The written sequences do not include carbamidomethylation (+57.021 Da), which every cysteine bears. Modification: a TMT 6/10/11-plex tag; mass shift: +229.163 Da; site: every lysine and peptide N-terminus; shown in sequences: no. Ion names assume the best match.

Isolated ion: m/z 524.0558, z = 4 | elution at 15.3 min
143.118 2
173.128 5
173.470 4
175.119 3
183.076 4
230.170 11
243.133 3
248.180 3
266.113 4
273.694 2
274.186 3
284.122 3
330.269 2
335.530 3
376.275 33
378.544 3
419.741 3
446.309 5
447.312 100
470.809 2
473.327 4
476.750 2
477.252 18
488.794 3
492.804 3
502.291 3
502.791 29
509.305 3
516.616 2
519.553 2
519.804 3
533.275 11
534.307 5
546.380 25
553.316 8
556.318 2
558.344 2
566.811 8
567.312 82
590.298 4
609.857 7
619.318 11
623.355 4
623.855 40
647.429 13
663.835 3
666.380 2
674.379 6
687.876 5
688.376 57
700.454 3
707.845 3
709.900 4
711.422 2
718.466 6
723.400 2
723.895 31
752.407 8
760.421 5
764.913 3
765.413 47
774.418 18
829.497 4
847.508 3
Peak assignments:
376.275: y(1)
447.312: y(2)
546.380: y(3)
273.694: y(3)^2
647.429: y(4)
718.466: y(5)
847.508: y(6)
533.275: b(3)
502.791: b(5)^2
567.312: b(6)^2
623.855: b(7)^2
688.376: b(8)^2
723.895: b(9)^2
774.418: b(10)^2
700.454: y(5)-H2O
829.497: y(6)-H2O
765.413: b(10)-H2O^2
519.553: parent-H2O^4
519.804: parent-NH3^4
243.133: internal-EI
230.170: tag ion
Proposed peptides:
  STDNKEIEATVAK	99%
PTMs: only the fixed ones; Theoretical neutral mass: 2092.1984 Da; Error: -2.1 ppm; Intensity explained: 75%; Bonds covered: 9 of 12; Source protein: Probable endonuclease LCL3 (CTHT_0013430, G0S1F7); Species: Chaetomium thermophilum; Observed mass: 2092.194 Da

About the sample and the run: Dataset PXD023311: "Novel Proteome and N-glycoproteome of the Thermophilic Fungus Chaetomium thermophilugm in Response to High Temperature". Sampled organism(s): Thermochaetoides thermophila. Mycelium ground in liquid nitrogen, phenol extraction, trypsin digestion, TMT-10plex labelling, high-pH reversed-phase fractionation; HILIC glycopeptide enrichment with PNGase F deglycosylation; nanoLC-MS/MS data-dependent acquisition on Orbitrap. Recorded for this sample: strain: CGMCC 3.17990; material: mycelium; medium: CCM medium; time: 3 days growth; temperature: 30, 50 and 55 °C mixed in one TMT set; fraction: 13. Protease for the digest: trypsin. The measurements used Q Exactive Plus as the mass spectrometer and HCD for fragmentation.